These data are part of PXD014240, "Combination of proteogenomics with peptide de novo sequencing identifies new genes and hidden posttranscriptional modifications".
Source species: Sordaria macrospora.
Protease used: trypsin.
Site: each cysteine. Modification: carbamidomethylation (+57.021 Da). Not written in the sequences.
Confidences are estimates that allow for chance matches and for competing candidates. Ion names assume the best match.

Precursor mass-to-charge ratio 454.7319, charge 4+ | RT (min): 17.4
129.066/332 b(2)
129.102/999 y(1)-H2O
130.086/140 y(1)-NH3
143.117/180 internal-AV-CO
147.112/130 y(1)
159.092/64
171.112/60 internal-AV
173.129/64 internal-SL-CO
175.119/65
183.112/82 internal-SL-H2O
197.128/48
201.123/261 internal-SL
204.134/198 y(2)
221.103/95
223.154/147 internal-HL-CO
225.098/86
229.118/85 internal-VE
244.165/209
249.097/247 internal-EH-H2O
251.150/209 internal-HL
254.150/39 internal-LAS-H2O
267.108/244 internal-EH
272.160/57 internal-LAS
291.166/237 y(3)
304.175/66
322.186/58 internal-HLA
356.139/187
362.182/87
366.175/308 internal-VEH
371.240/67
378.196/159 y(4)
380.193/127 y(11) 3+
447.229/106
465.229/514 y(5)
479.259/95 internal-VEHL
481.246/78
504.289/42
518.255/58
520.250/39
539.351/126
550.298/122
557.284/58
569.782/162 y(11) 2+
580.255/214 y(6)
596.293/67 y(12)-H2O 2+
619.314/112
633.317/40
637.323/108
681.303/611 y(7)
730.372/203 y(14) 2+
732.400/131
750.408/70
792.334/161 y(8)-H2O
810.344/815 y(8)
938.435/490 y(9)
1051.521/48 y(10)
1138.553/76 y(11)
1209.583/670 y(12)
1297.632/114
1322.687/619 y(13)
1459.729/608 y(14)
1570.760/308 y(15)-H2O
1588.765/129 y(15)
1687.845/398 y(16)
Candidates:
- GAVEHLASLKETDSSSGK - 0.99
PTMs: none
Formula: C75H126N22O30
Monoisotopic mass: 1814.9010 Da
Mass error: -1.4 ppm
Backbone bonds with an ion: 16 of 17